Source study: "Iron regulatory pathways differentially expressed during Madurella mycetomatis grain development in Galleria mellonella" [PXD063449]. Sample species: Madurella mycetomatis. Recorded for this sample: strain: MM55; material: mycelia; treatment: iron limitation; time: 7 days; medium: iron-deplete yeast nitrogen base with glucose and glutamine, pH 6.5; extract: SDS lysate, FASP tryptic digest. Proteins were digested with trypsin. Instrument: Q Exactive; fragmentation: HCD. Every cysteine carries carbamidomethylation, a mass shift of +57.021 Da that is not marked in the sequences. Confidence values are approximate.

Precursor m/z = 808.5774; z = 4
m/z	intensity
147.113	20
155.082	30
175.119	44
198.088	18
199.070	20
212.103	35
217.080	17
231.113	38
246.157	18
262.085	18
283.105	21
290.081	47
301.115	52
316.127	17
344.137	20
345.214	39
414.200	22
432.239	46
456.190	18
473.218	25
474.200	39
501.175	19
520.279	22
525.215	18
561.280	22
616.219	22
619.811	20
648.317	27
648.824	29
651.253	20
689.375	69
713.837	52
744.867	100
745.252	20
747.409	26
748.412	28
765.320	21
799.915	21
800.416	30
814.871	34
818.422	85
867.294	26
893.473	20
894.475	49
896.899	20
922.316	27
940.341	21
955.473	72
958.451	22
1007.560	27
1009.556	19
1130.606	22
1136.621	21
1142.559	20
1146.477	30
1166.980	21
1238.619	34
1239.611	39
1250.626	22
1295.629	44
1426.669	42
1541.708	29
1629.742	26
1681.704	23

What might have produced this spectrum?
1. QFGGTCECPGGCEYSDMGPWHEKEWAR	0.99

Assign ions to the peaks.
155.082 -> internal-PG, 175.119 -> y1, 212.103 -> internal-PGG, 246.157 -> y2, 262.085 -> internal-TC, 290.081 -> internal-CE, 316.127 -> b3-NH3, 432.239 -> y3, 473.218 -> b5-H2O, 474.200 -> b5-NH3, 501.175 -> internal-PGGCE, 561.280 -> y4, 619.811 -> y9(2+), 648.317 -> y10(2+), 648.824 -> y10(2+) isotope, 651.253 -> b6, 689.375 -> y5, 713.837 -> y11(2+), 800.416 -> y6-H2O, 814.871 -> y13(2+), 818.422 -> y6, 922.316 -> b8-H2O, 940.341 -> b8, 955.473 -> y7, 1146.477 -> y19(2+), 1238.619 -> y9, 1239.611 -> y9 isotope, 1295.629 -> y10, 1426.669 -> y11, 1541.708 -> y12